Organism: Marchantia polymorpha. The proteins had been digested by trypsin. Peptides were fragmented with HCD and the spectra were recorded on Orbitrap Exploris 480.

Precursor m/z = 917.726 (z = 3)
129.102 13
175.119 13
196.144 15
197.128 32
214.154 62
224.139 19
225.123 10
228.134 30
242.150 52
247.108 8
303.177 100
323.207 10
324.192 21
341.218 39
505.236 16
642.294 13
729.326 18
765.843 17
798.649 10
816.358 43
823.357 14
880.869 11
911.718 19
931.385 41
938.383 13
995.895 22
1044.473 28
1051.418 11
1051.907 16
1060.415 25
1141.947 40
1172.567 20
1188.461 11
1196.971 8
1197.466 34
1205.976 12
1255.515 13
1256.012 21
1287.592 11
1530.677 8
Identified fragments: y1 = 175.119; y2 = 303.177; y4 = 505.236; y5 = 642.294; y6 = 729.326; y7 = 816.358; y8 = 931.385; y9 = 1044.473; y10 = 1172.567; y11 = 1287.592; y13 = 1530.677; y13^2 = 765.843; y14^2 = 823.357; y15^2 = 880.869; y16^2 = 938.383; y17^2 = 995.895; y18^2 = 1060.415; y19^2 = 1141.947; y20^2 = 1205.976; y21^2 = 1255.515; b2 = 242.150; b3 = 341.218; y18-H2O^2 = 1051.418; y18-NH3^2 = 1051.907; y20-H2O^2 = 1196.971; y20-NH3^2 = 1197.466; b2-H2O = 224.139; b2-NH3 = 225.123; b3-H2O = 323.207; b3-NH3 = 324.192; a2 = 214.154; parent-H2O^3 = 911.718; internal VQ = 228.134; y21^2 iso1 = 1256.012
Peptide candidates:
1) QLVQYEDDDDNEDKLDSSHSDQR 0.99
Modified residues: none
Theoretical neutral mass: 2750.1540 Da
Matched intensity: 90%
Cleavages seen: 19 of 22
Neutral mass: 2750.156 Da
Order not fixed by the main ion series: Q1-L2, N11-E12, S20-D21